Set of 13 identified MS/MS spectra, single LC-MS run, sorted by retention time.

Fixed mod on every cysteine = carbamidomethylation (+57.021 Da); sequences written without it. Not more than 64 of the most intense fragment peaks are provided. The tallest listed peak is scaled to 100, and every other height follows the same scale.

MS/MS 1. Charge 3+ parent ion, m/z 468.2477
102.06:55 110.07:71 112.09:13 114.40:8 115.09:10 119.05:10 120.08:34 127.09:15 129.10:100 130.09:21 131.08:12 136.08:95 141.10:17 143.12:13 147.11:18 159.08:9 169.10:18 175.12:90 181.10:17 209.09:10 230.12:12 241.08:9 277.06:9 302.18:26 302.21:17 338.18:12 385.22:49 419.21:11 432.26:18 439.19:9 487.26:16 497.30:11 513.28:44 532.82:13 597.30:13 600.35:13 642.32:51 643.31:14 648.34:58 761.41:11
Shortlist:
1) RLDQELSEKER, 99%
Modified residues: none; Molecular formula: C57H99N19O22; Intensity explained: 38%; Neutral mass: 1401.721 Da
Fragment matches:
175.12 y1
648.34 y5
102.06 imm(E)
642.32 b5
385.22 b3
513.28 b4
432.26 y3
127.09 b2-NH3²⁺
112.09 imm(R-NH3)
761.41 y6

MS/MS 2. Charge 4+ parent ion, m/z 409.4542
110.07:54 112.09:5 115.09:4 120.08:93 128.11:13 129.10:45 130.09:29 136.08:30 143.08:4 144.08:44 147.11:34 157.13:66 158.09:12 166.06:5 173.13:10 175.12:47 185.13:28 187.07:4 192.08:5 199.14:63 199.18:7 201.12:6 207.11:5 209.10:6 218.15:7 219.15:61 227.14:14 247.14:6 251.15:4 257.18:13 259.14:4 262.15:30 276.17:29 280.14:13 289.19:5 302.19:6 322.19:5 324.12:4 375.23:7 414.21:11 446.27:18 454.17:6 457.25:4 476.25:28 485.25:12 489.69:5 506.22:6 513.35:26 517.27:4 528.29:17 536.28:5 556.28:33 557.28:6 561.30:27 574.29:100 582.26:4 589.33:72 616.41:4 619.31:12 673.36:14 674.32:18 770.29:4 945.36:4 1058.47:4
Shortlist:
1) ALLAAHLDECHDAAK, 90%
Modified residues: only the fixed ones; Molecular formula: C69H111N21O23S; Intensity explained: 22%; Neutral mass: 1633.788 Da
Fragment matches:
157.13 a2
110.07 imm(H)
129.10 y1-H2O
147.11 y1
130.09 y1-NH3
185.13 b2
218.15 y2
201.12 y2-NH3
289.19 y3
1058.47 y9
945.36 y8

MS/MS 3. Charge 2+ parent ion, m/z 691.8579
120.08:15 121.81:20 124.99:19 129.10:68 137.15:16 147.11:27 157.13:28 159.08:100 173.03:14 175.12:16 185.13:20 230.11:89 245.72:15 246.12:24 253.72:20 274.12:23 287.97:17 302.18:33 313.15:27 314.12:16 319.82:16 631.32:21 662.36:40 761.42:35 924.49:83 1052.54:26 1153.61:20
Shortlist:
1) TGATQYVRPDKF, 95%
Modified residues: none; Molecular formula: C62H95N17O19; Intensity explained: 51%; Neutral mass: 1381.701 Da
Fragment matches:
159.08 b2
230.11 b3
924.49 y7
662.36 y5
761.42 y6
313.15 b4-H2O
1052.54 y8
1153.61 y9
120.08 imm(F)

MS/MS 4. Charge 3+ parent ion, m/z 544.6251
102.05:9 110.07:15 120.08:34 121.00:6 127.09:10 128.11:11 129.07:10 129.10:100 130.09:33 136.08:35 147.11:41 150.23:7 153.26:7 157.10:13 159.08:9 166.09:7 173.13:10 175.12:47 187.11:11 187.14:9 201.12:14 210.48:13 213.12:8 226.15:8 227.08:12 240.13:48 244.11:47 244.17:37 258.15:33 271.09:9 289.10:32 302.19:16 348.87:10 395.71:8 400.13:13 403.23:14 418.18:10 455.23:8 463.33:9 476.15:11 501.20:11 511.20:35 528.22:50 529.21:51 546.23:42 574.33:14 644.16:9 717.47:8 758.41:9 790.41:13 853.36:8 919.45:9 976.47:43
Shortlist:
1) VGTLSVVGESEAEAKR, 90%
Modified residues: none; Molecular formula: C68H118N20O26; Intensity explained: 31%; Neutral mass: 1630.853 Da
Fragment matches:
129.10 a2
240.13 b3-H2O
175.12 y1
976.47 y9
258.15 b3
574.33 y5
157.10 b2
790.41 y7
102.05 imm(E)
919.45 y8
395.71 y7²⁺

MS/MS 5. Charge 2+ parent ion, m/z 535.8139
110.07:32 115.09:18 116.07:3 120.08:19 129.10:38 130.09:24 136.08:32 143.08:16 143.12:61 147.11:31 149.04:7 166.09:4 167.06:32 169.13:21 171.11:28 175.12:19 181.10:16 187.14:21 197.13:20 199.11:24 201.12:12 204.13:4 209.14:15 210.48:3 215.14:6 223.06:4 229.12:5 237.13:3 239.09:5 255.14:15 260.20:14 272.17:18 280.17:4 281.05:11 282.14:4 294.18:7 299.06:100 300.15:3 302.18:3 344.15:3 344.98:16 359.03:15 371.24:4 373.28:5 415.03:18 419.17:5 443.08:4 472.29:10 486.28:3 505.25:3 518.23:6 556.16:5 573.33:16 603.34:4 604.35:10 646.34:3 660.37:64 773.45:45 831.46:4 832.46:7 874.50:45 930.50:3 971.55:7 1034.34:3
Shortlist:
1) VPTISTTVPR, 99%
Modified residues: none; Molecular formula: C47H83N13O15; Intensity explained: 29%; Neutral mass: 1069.613 Da
Fragment matches:
660.37 y6
874.50 y8
773.45 y7
169.13 a2
197.13 b2
175.12 y1
272.17 y2
573.33 y5
255.14 y2-NH3
472.29 y4
971.55 y9
371.24 y3
280.17 b3-H2O
486.28 y9²⁺

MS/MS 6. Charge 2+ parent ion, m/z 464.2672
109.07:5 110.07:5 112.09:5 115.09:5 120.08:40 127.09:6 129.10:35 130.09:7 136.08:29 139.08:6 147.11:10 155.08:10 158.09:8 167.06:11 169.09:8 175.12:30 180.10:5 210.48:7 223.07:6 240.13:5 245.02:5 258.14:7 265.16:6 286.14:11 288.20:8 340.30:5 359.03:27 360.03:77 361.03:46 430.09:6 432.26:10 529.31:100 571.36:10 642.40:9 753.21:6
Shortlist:
1) GDILPGVTR, 98%
Modified residues: none; Molecular formula: C40H70N12O13; Intensity explained: 32%; Neutral mass: 926.520 Da
Fragment matches:
529.31 y5
175.12 y1
286.14 b3
432.26 y4
642.40 y6
158.09 y1-NH3
258.14 a3
265.16 y5²⁺
112.09 imm(R-NH3)

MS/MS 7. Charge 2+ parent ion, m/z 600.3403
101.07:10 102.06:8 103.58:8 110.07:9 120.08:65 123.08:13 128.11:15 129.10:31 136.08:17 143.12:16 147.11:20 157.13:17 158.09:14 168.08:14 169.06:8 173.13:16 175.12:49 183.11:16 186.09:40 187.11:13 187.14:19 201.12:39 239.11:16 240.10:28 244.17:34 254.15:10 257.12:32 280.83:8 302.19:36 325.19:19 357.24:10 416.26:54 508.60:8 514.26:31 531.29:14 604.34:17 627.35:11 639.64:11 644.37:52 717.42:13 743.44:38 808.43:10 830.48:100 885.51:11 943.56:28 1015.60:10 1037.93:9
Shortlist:
1) QGAISVLDLQR, 99%
Modified residues: none; Molecular formula: C51H90N16O17; Intensity explained: 58%; Neutral mass: 1198.666 Da
Fragment matches:
830.48 y7
416.26 y3
644.37 y5
175.12 y1
186.09 b2
201.12 int IS
743.44 y6
257.12 b3
514.26 y4-NH3
943.56 y8
240.10 b3-NH3
173.13 int IS-CO
239.11 b3-H2O
183.11 int IS-H2O
168.08 b2-H2O
531.29 y4
158.09 a2
187.11 int SV
627.35 y5-NH3
101.07 a1
169.06 b2-NH3

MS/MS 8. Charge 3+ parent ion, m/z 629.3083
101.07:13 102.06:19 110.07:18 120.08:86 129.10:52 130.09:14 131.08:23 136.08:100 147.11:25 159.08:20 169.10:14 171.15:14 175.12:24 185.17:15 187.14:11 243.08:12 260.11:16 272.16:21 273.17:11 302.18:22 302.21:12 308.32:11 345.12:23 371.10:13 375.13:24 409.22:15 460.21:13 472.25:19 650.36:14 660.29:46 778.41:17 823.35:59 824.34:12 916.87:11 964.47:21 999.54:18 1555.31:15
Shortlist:
1) SRTDAEYVADQLQSFR, 99%
Modified residues: none; Molecular formula: C80H124N24O29; Intensity explained: 49%; Neutral mass: 1884.903 Da
Fragment matches:
136.08 imm(Y)
120.08 imm(F)
823.35 b7
660.29 b6
175.12 y1
964.47 y8
102.06 imm(E)
778.41 y6
409.22 y3
650.36 y5
101.07 imm(Q)
460.21 b4

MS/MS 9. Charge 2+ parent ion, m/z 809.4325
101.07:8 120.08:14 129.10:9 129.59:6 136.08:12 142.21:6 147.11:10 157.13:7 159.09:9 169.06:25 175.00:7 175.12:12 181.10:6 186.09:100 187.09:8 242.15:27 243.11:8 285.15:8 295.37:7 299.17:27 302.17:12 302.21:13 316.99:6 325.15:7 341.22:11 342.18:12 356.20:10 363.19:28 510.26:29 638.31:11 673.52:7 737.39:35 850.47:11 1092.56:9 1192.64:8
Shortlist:
1) GQLQVNQIVQFSEK, 99%
Modified residues: none; Molecular formula: C71H116N20O23; Intensity explained: 73%; Neutral mass: 1616.850 Da
Fragment matches:
186.09 b2
737.39 y6
510.26 y4
363.19 y3
299.17 b3
242.15 int QL
169.06 b2-NH3
120.08 imm(F)
342.18 int QVN
638.31 y5
341.22 int LQV
850.47 y7
356.20 int NQI
147.11 y1
1092.56 y9
129.10 y1-H2O
243.11 int NQ
101.07 imm(Q)

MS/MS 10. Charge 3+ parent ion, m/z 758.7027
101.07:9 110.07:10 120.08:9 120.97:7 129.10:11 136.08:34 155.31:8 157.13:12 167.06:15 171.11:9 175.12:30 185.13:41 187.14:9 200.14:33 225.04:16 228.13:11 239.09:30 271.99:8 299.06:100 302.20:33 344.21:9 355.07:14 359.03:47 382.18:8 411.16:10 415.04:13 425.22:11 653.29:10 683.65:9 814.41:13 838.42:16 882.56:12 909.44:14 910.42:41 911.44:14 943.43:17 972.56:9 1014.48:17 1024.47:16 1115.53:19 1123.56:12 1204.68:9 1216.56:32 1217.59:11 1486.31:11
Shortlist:
1) DSAHLESLGIQVDADAVQYSR, 90%
Modified residues: none; Molecular formula: C96H152N28O36; Intensity explained: 26%; Neutral mass: 2273.086 Da
Fragment matches:
910.42 b9
136.08 imm(Y)
175.12 y1
838.42 y7
1024.47 y9
909.44 y8
1123.56 y10
425.22 y3
110.07 imm(H)
411.16 b4
653.29 b6
101.07 imm(Q)

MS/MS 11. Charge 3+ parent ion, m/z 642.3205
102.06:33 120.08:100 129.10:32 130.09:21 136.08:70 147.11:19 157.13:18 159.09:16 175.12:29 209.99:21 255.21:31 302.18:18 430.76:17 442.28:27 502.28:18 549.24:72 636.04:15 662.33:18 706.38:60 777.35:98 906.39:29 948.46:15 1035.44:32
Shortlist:
1) RNYDIDEEAINGLFQK, 90%
Modified residues: none; Molecular formula: C84H129N23O29; Intensity explained: 72%; Neutral mass: 1923.940 Da
Fragment matches:
120.08 imm(F)
777.35 b6
549.24 b4
136.08 imm(Y)
706.38 y6
102.06 imm(E)
129.10 y1-H2O
1035.44 b8
906.39 b7
130.09 y1-NH3
147.11 y1
662.33 b5

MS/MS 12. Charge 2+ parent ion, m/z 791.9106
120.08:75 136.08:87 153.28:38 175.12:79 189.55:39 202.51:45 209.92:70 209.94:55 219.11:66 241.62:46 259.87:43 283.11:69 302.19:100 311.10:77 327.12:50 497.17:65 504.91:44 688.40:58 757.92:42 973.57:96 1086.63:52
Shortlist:
1) M[+15.9949]YGEITLAADTIIR, 90%
Modified residues: oxidation on M1; Molecular formula: C69H115N17O23S; Intensity explained: 45%; Neutral mass: 1581.807 Da
Fragment matches:
973.57 y9
136.08 imm(Y)
175.12 y1
311.10 b2
283.11 a2
497.17 b4
688.40 y6
1086.63 y10

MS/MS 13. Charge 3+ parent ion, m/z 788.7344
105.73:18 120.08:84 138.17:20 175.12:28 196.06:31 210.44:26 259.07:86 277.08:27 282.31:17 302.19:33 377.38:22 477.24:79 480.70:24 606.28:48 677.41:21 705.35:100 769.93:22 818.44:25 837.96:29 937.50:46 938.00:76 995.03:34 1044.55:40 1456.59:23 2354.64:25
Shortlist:
1) EM[+15.9949]VDSLADRPVVAFIVEGSSAR, 90%
Modified residues: oxidation on M2; Molecular formula: C101H166N28O35S; Intensity explained: 68%; Neutral mass: 2363.181 Da
Fragment matches:
705.35 y7
259.07 b2-H2O
120.08 imm(F)
477.24 y5
938.00 y18²⁺ M+1
606.28 y6
937.50 y18²⁺
1044.55 y20²⁺
995.03 y19²⁺
175.12 y1
277.08 b2
818.44 y8

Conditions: Sample organism: Phaeodactylum tricornutum. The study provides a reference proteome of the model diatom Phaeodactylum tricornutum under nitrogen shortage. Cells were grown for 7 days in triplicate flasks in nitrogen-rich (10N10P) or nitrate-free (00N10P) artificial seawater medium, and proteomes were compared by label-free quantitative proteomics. 20 µg protein stacked in NuPAGE gel, in-gel trypsin digestion, tip-based strong cation exchange into 4 fractions, C18 desalting; nanoLC (Reprosil C18, 140 min gradient) on Q Exactive HF, data-dependent MS/MS. Sample details: strain: Pt1 CCMP2561; material: cells; time: 7 days. The enzyme used for digestion was trypsin. Instrument and fragmentation method: Q Exactive HF, HCD.